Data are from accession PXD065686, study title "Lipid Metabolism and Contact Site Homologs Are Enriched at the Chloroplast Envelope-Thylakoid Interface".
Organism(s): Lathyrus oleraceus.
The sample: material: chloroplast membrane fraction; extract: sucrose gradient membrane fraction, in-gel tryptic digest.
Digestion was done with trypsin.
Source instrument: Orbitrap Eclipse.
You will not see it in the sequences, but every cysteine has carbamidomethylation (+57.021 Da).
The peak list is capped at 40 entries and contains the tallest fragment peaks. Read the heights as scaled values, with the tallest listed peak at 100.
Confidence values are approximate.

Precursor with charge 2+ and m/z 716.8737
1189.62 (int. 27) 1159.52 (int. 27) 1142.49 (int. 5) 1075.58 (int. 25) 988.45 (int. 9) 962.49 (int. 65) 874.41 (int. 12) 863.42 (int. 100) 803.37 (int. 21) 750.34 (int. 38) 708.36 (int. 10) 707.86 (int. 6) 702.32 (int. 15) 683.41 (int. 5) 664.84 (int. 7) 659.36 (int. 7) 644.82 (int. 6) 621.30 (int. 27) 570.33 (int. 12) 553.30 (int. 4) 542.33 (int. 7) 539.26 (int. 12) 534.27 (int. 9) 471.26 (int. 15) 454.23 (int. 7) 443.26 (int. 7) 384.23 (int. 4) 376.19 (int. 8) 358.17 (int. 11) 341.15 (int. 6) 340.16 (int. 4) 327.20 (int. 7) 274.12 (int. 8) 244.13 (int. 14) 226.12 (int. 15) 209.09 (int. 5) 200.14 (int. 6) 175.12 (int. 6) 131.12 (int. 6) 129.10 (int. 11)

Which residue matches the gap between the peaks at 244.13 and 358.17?
The interval measures 114.04 and matches asparagine (N), residue mass 114.04.

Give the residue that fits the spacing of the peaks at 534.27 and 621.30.
The peaks are 87.03 apart, matching serine (S) with residue mass 87.03.

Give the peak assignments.
y1 at 175.12 | b2-H2O at 226.12 | b2 at 244.13 | internal-NLV at 327.20 | b3-H2O at 340.16 | b3-NH3 at 341.15 | b3 at 358.17 | a4 at 443.26 | b4-NH3 at 454.23 | b4 at 471.26 | y5 at 534.27 | a5 at 542.33 | b5-NH3 at 553.30 | b5 at 570.33 | y6 at 621.30 | y12^2+ at 659.36 | b6 at 683.41 | precursor-NH3^2+ at 708.36 | y7 at 750.34 | y8 at 863.42 | y9 at 962.49 | y10 at 1075.58 | y11 at 1189.62

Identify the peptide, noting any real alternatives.
DKNLVLESGSSQR
Probability: 99%
Apparently also in the isolation window: LCGNNATYYSNR [z=2] - b2 at 274.12 | y3 at 376.19 | y4 at 539.26 | y5 at 702.32 | y6 at 803.37 | y7 at 874.41 | y8 at 988.45 | y10 at 1159.52